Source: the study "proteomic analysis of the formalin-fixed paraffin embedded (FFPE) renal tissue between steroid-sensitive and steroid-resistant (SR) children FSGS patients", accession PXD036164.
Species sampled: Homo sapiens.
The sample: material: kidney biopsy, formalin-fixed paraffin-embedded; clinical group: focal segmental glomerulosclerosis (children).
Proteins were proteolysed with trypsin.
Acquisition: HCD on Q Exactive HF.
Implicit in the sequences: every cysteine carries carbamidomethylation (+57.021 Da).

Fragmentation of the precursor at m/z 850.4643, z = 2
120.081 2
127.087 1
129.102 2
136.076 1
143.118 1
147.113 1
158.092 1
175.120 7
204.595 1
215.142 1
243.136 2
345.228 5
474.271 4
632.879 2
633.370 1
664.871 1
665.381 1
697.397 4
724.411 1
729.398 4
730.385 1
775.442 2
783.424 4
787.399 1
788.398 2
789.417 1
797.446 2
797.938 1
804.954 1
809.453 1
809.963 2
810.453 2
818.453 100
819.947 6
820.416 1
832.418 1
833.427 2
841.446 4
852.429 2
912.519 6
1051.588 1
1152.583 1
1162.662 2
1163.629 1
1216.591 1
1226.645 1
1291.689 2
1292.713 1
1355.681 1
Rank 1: LEEM(+15.99)LRPLVEEGLR, 0.90
Precursor error: +9.8 ppm; Bond coverage: 6 of 13; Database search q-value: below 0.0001
Interpreted peaks: 175.120 is y1+ | 345.228 is y3+ | 474.271 is y4+ | 912.519 is y8+ | 664.871 is y11++ | 729.398 is y12++ | 243.136 is b2+ | 788.398 is b6+ | 1226.645 is b10+ | 1355.681 is b11+ | 158.092 is y1-NH3+ | 797.446 is y7-H2O+ | 1051.588 is y9-NH3+ | 632.879 is y11-CH4SO++ | 697.397 is y12-CH4SO++ | 1291.689 is b11-CH4SO+ | 215.142 is a2+ | 841.446 is parent-H2O++